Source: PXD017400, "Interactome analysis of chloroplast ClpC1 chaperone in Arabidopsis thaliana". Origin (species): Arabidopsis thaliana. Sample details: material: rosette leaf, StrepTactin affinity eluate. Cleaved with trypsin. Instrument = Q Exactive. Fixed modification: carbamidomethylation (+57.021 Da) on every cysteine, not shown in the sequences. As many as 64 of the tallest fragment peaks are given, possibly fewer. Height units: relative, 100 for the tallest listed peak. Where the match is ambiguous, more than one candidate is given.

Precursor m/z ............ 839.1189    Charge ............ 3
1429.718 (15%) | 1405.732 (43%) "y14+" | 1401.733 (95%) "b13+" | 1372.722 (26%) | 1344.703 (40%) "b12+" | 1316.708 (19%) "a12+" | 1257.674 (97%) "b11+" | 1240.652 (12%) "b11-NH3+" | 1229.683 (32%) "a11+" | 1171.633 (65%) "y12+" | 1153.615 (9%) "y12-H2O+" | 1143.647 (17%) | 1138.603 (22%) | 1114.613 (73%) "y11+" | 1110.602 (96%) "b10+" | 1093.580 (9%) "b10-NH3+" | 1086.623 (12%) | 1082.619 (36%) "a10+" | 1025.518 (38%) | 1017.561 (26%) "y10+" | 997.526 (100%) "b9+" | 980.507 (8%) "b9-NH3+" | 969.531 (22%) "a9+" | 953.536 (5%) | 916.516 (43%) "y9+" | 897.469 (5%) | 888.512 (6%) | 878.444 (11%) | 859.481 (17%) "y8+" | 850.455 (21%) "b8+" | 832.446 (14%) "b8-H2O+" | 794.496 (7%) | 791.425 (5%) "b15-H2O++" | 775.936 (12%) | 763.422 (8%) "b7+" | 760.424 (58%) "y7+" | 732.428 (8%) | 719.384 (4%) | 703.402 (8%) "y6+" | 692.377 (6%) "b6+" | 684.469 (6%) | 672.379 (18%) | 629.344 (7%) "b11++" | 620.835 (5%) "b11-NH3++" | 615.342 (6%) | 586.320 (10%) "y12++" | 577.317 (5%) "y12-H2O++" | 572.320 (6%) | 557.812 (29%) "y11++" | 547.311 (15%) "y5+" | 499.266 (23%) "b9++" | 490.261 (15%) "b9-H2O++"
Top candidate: NPNRPIASFIFSGPTGVGK(fo)SELAK (prob. 90%)
Monoisotopic mass: 2514.3231 Da; Precursor error: +4.7 ppm; Share of listed intensity explained: 83%; Backbone bonds with an ion: 14 of 23; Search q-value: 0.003; Precursor neutral mass: 2514.335 Da; Order not fixed by the main ion series: N1-I6, S20-K24